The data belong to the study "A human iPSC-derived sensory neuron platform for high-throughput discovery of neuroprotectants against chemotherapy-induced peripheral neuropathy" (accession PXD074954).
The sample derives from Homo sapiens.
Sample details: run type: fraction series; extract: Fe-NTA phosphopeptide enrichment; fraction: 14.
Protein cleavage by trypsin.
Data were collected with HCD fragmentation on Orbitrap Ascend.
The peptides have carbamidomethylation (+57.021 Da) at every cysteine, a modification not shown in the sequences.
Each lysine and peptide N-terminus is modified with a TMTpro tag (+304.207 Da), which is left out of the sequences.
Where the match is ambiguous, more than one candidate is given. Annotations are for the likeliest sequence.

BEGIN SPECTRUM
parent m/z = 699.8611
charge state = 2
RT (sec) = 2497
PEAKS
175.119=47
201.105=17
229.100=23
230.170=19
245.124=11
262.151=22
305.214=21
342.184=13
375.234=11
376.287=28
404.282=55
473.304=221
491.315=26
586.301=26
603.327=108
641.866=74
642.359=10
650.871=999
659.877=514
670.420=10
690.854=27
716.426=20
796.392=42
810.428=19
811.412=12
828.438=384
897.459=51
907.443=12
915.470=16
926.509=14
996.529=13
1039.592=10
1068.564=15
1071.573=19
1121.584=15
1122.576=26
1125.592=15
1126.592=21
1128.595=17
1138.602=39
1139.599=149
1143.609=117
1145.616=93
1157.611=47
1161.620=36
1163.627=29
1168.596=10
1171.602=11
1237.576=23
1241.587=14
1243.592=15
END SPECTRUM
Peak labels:
175.119,y1 +R
262.151,y2 +S
375.234,y3 +I
603.327,y5 +PM
828.438,y7 +PQ
404.282,b1 +V
796.392,b4 +S(ph)PQ
245.124,y2-17
586.301,y5-17
810.428,y7-18
811.412,y7-17
897.459,y8-98
473.304,b2-98
926.509,b6-98
1039.592,b7-98
376.287,a1
650.871,p-98^2
690.854,p-18^2
201.105,internal-PM-28
229.100,internal-PM
342.184,internal-PMI
305.214,cleaved tag
Match: VS(ph)PQPMISR
Confidence in the match: 99%
Mods: phosphorylation on S2; Error: +1.0 ppm; Cleavages seen: 6 of 8; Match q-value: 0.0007; Protein match: SLAIN motif-containing protein 2 (SLAIN2, Q9P270); Location: 376-384; Protein's organism: Homo sapiens; Order not fixed by the main ion series: P3-Q4, P5-M6